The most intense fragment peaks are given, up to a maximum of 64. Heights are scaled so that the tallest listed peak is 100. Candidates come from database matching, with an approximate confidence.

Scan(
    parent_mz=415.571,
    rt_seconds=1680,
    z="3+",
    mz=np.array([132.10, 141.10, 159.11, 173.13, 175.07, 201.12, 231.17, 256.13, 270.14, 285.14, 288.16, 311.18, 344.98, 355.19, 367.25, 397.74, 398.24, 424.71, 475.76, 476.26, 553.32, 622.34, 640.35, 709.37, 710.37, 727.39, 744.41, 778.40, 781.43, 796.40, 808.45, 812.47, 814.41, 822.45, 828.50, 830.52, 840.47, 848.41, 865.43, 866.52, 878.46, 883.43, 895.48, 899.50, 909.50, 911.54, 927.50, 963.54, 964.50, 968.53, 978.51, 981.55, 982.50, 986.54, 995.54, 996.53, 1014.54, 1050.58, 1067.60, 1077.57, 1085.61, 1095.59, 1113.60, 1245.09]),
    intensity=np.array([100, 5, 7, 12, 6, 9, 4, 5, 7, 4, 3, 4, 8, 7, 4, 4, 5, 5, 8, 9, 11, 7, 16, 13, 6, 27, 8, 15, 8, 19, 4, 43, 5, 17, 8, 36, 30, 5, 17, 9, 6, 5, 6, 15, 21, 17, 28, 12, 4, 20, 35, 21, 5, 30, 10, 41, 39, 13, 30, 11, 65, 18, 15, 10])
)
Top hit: GPRGGKSSISSVL
Est. probability: 0.99
Could also be: none close
Mods: none; Chemical formula: C52H93N17O18; Explained intensity: 59%; Bond coverage: 8 of 12; From protein: RNA-binding protein FXR1 (FXR1, P51114); Measured neutral mass: 1243.691 Da; Order taken from the database: G1-R3, G4-K6
Fragment ions: 132.10 is y1, 173.13 is internal SI-CO, 175.07 is internal SS, 201.12 is internal SI, 231.17 is y2, 270.14 is internal SSI-H2O, 288.16 is internal SSI, 311.18 is b3, 355.19 is b8-H2O++, 553.32 is b6, 622.34 is b7-H2O, 640.35 is b7, 709.37 is b8-H2O, 727.39 is b8, 812.47 is a9, 822.45 is b9-H2O, 840.47 is b9, 899.50 is a10, 909.50 is b10-H2O, 927.50 is b10, 986.54 is a11, 996.53 is b11-H2O, 1014.54 is b11, 1085.61 is a12, 1095.59 is b12-H2O, 1113.60 is b12

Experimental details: The sample was prepared from Homo sapiens. Experimental condition: strain: C1R.B*07:02; material: B-lymphoblastoid cells; genotype: transfected with HLA-B*07:02; treatment: uninfected; extract: HLA class I peptides immunopurified with W6/32 antibody; fraction: pool 5. Digestion enzyme: none used. The instrument used was Q Exactive.